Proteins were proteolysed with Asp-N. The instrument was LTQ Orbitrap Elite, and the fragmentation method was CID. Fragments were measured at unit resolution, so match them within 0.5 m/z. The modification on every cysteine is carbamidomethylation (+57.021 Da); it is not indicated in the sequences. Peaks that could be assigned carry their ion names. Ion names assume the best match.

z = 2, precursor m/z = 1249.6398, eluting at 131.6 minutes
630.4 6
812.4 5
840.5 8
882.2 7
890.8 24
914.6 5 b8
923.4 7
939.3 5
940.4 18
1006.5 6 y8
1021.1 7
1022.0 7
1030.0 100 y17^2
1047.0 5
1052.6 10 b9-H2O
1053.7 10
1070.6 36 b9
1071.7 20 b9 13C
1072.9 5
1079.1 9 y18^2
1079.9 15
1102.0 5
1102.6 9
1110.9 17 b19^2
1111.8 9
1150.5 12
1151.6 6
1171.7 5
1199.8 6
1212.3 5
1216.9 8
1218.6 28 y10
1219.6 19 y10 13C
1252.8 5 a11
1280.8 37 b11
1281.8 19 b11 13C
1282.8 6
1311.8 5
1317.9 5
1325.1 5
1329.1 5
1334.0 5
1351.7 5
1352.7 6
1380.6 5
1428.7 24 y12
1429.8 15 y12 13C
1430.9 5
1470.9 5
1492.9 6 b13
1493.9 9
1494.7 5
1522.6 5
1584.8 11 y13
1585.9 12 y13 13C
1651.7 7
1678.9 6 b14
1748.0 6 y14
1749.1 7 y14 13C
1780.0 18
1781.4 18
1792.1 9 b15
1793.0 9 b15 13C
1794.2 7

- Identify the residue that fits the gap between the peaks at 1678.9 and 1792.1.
  The step is 113.2; leucine or isoleucine (L/I) has residue mass 113.1 and matches it.

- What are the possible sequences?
  DIIVPNVYRPLPDWLGNEQPY
Certainty: 0.99

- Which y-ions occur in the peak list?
  y8, y10, y12, y13, y14, y17 and y18.